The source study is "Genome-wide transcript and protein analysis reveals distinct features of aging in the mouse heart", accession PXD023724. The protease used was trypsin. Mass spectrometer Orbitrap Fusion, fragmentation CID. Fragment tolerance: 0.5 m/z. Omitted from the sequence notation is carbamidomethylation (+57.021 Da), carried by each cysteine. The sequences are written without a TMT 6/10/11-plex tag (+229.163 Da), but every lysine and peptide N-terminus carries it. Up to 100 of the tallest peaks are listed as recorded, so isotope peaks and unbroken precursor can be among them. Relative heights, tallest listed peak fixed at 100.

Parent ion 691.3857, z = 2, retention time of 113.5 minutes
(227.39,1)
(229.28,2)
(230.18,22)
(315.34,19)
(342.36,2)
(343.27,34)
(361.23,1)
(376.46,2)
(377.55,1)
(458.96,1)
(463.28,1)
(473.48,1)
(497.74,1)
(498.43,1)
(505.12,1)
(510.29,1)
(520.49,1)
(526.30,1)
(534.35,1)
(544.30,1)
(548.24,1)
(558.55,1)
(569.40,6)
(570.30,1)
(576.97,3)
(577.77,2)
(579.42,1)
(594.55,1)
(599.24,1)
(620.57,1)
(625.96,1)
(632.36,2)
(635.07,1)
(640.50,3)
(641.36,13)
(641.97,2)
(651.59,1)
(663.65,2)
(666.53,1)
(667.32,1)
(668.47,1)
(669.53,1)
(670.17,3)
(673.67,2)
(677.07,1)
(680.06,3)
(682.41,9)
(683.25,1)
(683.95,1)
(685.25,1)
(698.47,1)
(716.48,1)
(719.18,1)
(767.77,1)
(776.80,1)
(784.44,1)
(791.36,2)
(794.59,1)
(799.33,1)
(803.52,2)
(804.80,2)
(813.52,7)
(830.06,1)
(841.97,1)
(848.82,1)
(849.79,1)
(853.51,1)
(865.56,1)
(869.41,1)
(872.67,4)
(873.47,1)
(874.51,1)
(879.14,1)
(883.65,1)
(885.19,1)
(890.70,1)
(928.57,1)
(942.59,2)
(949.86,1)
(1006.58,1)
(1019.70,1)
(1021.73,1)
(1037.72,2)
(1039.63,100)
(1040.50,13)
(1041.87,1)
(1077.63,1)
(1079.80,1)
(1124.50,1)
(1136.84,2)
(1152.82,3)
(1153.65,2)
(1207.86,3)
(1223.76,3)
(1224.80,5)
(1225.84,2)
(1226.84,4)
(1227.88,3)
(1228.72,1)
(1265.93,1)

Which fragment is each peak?
813.52	y7
1039.63	y9
343.27	b1
569.40	b3
1207.86	b9
872.67	b6-H2O
315.34	a1
682.41	precursor-H2O²⁺
570.30	b3 iso1
873.47	b6-H2O iso1
1040.50	y9 iso1

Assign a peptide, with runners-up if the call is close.
IPEFSSFVAR
ID confidence: 99%